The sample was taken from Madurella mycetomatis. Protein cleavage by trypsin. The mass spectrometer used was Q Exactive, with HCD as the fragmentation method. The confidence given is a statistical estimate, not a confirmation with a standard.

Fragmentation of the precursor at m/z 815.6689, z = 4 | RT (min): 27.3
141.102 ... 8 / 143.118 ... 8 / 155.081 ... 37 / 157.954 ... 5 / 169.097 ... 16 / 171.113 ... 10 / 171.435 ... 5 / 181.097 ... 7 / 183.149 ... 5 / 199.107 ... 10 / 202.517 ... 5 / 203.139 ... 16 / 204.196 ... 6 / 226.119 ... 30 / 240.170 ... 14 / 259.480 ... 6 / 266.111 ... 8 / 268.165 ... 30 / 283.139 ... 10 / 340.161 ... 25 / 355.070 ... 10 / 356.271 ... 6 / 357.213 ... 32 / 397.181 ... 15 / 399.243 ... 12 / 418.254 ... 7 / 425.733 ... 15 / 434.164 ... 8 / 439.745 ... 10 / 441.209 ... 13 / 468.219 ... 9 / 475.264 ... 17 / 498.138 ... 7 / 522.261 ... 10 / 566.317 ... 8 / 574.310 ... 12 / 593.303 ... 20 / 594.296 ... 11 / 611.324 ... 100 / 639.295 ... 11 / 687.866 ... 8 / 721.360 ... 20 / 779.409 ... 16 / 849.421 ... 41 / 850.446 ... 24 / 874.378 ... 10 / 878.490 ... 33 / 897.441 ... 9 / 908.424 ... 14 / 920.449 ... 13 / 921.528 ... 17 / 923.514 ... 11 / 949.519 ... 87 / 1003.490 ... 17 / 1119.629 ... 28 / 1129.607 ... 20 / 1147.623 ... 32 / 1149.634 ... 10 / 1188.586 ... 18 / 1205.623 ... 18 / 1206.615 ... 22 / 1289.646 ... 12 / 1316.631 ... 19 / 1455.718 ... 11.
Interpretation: NKRPDPAVAPTPQNTPANNAPISSHAQQPGIA
Estimated confidence: 90%
Elemental formula: C139H223N45O46; Precursor mass error: -0.9 ppm; Matched intensity: 66%; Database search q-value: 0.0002; From protein: Nucleosome assembly protein 1 (MMYC01_200720, A0A175WFQ0); Taxon: Madurella mycetomatis; Specificity: one end was not made by the enzyme
Fragment annotation: 141.102 [int PA-CO] | 143.118 [int AV-CO] | 155.081 [int PG] | 169.097 [int PA] | 171.113 [int AV] | 181.097 [int PT-H2O] | 199.107 [int PT] | 203.139 [y2] | 226.119 [b2-NH3] | 268.165 [int PAV] | 283.139 [int PAN] | 340.161 [int PQN] | 357.213 [y4] | 397.181 [int PANN] | 399.243 [b3] | 439.745 [b8^2] | 441.209 [int TPQN] | 468.219 [int PANNA] | 475.264 [b9^2] | 574.310 [b11^2] | 593.303 [int PISSHA] | 594.296 [b5-NH3] | 611.324 [b5] | 779.409 [b7] | 878.490 [b8] | 921.528 [a9] | 949.519 [b9] | 1119.629 [a11] | 1129.607 [b11-H2O] | 1147.623 [b11] | 1188.586 [y12-NH3] | 1205.623 [y12]